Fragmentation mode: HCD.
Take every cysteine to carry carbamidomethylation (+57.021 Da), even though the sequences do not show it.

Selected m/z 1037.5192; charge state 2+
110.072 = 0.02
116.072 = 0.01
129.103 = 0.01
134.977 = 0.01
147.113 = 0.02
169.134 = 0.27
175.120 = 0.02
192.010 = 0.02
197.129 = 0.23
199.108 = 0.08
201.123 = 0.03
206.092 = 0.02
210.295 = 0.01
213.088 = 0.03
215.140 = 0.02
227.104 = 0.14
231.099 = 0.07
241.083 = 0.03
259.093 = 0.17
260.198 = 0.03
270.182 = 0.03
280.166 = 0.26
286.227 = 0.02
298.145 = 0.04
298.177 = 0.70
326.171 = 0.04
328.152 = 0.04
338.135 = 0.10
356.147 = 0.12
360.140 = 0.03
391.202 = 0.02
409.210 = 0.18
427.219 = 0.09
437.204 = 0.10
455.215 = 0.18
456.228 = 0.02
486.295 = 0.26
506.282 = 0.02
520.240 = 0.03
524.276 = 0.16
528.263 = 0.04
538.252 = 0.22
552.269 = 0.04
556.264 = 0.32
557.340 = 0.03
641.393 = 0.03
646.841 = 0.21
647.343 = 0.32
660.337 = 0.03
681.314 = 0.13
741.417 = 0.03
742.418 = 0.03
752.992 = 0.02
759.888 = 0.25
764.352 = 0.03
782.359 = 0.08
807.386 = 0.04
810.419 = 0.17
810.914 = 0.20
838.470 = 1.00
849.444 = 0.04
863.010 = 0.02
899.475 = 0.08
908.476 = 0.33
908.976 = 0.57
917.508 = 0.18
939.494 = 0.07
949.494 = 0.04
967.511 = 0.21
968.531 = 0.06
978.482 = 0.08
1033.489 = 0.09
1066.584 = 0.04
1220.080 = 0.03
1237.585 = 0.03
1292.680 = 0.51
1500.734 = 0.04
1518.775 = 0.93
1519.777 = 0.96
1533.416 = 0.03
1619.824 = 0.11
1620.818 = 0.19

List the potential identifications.
EEPVTPEPEVEPPSAPELK - 99%

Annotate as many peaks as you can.
147.113 → y1
260.198 → y2
486.295 → y4
741.417 → y7
838.470 → y8
967.511 → y9
1066.584 → y10
1292.680 → y12
646.841 → y12 2+
1518.775 → y14
759.888 → y14 2+
1619.824 → y15
810.419 → y15 2+
908.476 → y17 2+
259.093 → b2
356.147 → b3
455.215 → b4
556.264 → b5
782.359 → b7
129.103 → y1-H2O
949.494 → y9-H2O
899.475 → y17-H2O 2+
241.083 → b2-H2O
338.135 → b3-H2O
437.204 → b4-H2O
538.252 → b5-H2O
764.352 → b7-H2O
231.099 → a2
328.152 → a3
427.219 → a4
169.134 → int(PV-CO)
197.129 → int(PV)
199.108 → int(TP)
201.123 → int(VT)
227.104 → int(EP)
280.166 → int(PVT-H2O)
298.177 → int(PVT)
326.171 → int(EPV)
524.276 → int(PVTPE)
552.269 → int(PEPEV)
681.314 → int(PEPEVE)
647.343 → y12 2+ iso1
810.914 → y15 2+ iso1
908.976 → y17 2+ iso1
1519.777 → y14 iso1
1620.818 → y15 iso1

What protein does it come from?
Thioredoxin domain-containing protein 5 (TXNDC5, Q8NBS9), residues 170 to 188.

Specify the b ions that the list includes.
b2, b3, b4, b5 and b7.